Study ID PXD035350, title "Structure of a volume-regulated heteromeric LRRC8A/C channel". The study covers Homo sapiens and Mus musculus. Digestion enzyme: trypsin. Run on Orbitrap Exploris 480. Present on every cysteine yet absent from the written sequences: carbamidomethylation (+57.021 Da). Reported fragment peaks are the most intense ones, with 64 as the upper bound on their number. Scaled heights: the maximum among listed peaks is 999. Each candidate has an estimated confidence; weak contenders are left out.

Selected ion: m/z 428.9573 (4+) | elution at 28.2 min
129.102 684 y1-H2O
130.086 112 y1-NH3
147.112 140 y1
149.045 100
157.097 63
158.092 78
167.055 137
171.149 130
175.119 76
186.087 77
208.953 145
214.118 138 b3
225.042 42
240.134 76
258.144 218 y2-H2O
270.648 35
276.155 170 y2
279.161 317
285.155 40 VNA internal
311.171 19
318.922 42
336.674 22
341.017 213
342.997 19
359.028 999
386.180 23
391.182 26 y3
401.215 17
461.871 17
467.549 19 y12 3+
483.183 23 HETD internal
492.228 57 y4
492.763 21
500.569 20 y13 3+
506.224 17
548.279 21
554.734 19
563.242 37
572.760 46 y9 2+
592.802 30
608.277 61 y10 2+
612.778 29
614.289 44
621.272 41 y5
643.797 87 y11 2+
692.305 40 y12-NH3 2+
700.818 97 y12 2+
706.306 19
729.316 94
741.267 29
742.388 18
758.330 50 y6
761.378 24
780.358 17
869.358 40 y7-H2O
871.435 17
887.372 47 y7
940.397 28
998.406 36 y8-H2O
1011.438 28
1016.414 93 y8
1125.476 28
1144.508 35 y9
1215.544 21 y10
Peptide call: GGVVNAAKEEHETDEK
Conf.: firm, 99%
Intensity explained: 43%
Bond coverage: 13 of 15
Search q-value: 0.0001
Taxon: Homo sapiens
Measured neutral mass: 1711.800 Da
Order not shown by the fragments: G1-V3